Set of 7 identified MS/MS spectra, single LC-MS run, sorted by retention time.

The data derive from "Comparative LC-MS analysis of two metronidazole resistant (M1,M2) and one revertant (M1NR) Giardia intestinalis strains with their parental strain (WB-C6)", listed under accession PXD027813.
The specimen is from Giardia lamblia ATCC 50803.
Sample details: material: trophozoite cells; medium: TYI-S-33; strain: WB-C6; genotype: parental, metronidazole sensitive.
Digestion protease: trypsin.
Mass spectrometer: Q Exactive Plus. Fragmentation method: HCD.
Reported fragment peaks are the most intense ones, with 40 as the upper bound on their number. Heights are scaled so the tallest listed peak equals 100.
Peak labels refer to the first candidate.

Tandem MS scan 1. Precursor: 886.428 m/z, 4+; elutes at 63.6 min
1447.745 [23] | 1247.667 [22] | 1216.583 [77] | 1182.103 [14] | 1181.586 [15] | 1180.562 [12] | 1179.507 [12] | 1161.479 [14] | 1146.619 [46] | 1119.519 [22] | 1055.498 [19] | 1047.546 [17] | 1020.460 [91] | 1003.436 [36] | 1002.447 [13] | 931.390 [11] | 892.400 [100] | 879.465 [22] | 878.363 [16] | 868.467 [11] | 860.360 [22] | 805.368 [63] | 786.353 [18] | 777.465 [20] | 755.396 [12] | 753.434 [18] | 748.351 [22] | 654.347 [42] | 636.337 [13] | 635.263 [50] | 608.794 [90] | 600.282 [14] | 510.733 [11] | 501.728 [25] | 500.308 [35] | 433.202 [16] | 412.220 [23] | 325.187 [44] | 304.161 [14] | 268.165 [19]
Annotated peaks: y2 at 304.161; y3 at 433.202; y5 at 635.263; y6 at 748.351; y7 at 805.368; y8 at 892.400; y9 at 1020.460; y9++ at 510.733; y10 at 1119.519; y11 at 1216.583; y11++ at 608.794; y22++ at 1181.586; b12 at 1179.507; y9-H2O at 1002.447; y9-NH3 at 1003.436; y9-H2O++ at 501.728; y11-NH3++ at 600.282; b9-H2O at 860.360; b10-H2O at 931.390; b12-H2O at 1161.479; VPA internal at 268.165; PVQ internal at 325.187; PVQS internal at 412.220
Best match: GTESSDTSIAETPAEEQKPVPAVPVQSGLSDEER isolated at M+2
Estimated confidence: 90%

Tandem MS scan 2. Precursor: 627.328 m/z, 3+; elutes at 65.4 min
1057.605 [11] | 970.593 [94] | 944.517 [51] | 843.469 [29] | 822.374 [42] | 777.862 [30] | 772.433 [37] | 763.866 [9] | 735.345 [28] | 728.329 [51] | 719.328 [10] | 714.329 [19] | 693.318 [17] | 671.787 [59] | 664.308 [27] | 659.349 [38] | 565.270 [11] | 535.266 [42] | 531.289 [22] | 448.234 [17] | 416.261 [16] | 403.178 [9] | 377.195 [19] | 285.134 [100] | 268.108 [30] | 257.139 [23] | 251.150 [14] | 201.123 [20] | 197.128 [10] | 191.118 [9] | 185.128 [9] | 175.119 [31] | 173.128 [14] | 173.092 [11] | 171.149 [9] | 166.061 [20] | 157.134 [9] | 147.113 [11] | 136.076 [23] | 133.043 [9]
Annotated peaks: y1 at 175.119; y3 at 416.261; y4 at 531.289; y5 at 659.349; y6 at 772.433; y7 at 843.469; y8 at 944.517; y9 at 1057.605; b2 at 251.150; b5 at 565.270; b7 at 822.374; y4-H2O++ at 257.139; b7-NH3++ at 403.178
Best match: LHEANQEITALQDQLR isolated at M+1
Estimated confidence: 99%

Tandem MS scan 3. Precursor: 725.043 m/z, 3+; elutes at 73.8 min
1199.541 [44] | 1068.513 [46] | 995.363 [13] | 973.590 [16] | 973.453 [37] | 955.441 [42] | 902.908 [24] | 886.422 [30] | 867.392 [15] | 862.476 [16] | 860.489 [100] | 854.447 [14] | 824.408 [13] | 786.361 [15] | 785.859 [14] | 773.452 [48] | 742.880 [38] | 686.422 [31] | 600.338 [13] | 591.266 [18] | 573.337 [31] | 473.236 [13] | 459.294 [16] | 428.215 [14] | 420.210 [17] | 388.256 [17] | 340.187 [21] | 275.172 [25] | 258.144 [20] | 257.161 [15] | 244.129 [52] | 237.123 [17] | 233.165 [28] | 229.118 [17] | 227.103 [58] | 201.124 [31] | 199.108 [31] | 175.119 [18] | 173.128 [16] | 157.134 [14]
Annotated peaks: y2 at 275.172; y3 at 388.256; y4 at 459.294; y5 at 573.337; y6 at 686.422; y7 at 773.452; y8 at 860.489; y11++ at 600.338; b8 at 886.422; b9 at 973.453; b11 at 1199.541; y2-H2O at 257.161; y2-NH3 at 258.144; b9-H2O at 955.441; a2 at 233.165; LS-CO internal at 173.128; PE-CO internal at 199.108; LS internal at 201.124; PE internal at 227.103; PEL internal at 340.187
Best match: IFC(+57.02)THGGLSPELSSLNAIQK isolated at M+1
Estimated confidence: 99%

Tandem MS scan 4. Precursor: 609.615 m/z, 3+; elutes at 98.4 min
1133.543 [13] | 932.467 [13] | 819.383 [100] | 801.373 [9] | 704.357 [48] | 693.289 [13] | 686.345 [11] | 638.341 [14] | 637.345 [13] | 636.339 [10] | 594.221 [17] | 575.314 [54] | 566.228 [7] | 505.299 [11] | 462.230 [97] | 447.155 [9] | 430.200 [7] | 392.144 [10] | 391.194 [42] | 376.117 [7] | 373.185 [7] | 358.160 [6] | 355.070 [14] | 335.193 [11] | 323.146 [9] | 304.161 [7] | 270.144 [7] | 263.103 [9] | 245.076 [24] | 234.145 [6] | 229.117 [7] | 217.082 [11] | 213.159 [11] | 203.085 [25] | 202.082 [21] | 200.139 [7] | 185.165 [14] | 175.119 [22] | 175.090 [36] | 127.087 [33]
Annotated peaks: y1 at 175.119; y2 at 304.161; y3 at 391.194; y4 at 462.230; y5 at 575.314; y6 at 704.357; y7 at 819.383; y8 at 932.467; y10 at 1133.543; b2 at 203.085; b4 at 447.155; b5 at 594.221; b6 at 693.289; y3-H2O at 373.185; y6-H2O at 686.345; y7-H2O at 801.373; a2 at 175.090; a5 at 566.228; SN internal at 202.082; SE internal at 217.082; ID internal at 229.117; ED internal at 245.076; DF internal at 263.103; IDE internal at 358.160; MED internal at 376.117; EDF internal at 392.144
Best match: AMEDFVSNIDELASER isolated at M+1
Estimated confidence: 99%

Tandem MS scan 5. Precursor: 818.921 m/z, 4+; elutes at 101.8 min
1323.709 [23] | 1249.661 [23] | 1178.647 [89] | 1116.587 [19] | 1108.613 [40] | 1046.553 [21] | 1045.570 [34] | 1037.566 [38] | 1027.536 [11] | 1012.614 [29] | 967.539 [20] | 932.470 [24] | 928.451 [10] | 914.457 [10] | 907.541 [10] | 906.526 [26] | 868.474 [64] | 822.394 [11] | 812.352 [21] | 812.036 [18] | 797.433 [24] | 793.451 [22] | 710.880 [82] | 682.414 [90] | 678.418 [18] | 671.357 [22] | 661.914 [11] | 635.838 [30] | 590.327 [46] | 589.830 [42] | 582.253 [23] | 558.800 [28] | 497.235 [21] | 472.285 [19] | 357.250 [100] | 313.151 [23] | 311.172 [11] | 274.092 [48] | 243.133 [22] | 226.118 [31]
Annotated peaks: y3 at 357.250; y6 at 682.414; y7 at 797.433; y8 at 868.474; y9 at 967.539; y11 at 1178.647; y11++ at 589.830; y12 at 1249.661; b2 at 243.133; b8 at 932.470; b9 at 1045.570; b10 at 1116.587; b10++ at 558.800; b8-H2O at 914.457; b9-H2O at 1027.536; b12-H2O++ at 635.838; b13-H2O++ at 671.357; b19-H2O++ at 928.451; PNV internal at 311.172; PNVAD internal at 497.235; y11++ isotope at 590.327
Best match: EILKDEFGLAATAVGDEGGFAPNVADPEVPLK isolated at M+3
Estimated confidence: 85%
Not ruled out: DILKEEFGLAATAVGDEGGFAPNVADPEVPLK isolated at M+3 [5%]

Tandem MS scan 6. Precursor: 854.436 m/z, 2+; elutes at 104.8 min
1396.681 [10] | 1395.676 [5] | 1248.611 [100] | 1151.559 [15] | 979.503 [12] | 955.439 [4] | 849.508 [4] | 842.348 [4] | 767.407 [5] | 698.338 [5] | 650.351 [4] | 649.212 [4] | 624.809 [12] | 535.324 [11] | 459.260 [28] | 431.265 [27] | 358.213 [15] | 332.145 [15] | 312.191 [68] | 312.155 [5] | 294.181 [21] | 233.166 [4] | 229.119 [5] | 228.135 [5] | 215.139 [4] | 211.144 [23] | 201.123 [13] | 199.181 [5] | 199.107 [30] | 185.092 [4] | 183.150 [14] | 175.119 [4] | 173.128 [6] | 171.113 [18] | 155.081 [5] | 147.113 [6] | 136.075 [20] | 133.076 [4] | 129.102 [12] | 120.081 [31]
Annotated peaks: y1 at 147.113; y2 at 294.181; y4 at 535.324; y5 at 650.351; y8 at 979.503; y10 at 1151.559; y11 at 1248.611; y11++ at 624.809; y12 at 1395.676; y12++ at 698.338; b2 at 199.107; b3 at 312.191; b4 at 459.260; y1-H2O at 129.102; a2 at 171.113; a4 at 431.265; PG internal at 155.081; PL-CO internal at 183.150; ID-CO internal at 201.123; PL internal at 211.144; ID internal at 229.119; PLF internal at 358.213; imm F at 120.081; y12 isotope at 1396.681
Best match: TPLFPGDSEIDQLFK isolated at M+1
Estimated confidence: 99%

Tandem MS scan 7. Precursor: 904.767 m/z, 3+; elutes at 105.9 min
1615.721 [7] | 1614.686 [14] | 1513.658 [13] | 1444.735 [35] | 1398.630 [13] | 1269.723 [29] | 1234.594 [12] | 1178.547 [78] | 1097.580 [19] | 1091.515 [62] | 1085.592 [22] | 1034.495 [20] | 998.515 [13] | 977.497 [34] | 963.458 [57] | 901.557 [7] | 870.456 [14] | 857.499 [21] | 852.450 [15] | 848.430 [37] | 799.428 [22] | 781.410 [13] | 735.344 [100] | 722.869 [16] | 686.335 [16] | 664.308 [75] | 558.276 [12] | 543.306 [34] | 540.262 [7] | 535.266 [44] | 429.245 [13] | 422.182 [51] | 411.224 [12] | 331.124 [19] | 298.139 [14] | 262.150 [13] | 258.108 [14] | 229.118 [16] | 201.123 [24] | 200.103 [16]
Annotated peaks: y2 at 262.150; y3 at 422.182; y4 at 535.266; y5 at 664.308; y6 at 735.344; y7 at 848.430; y8 at 963.458; y9 at 1034.495; y10 at 1091.515; y11 at 1178.547; y13 at 1398.630; y14 at 1513.658; b2 at 229.118; b5 at 558.276; b6 at 686.335; b8 at 870.456; b9 at 998.515; b10 at 1097.580; b3-H2O at 298.139; b4-H2O at 411.224; b5-H2O at 540.262; b7-H2O at 781.410; b8-H2O at 852.450; a2 at 201.123; AQ internal at 200.103; EQ internal at 258.108; SGAD internal at 331.124
Best match: EVSLEQIAQVTDGYSGADLAEIC(+57.02)SR isolated at M+1
Estimated confidence: 99%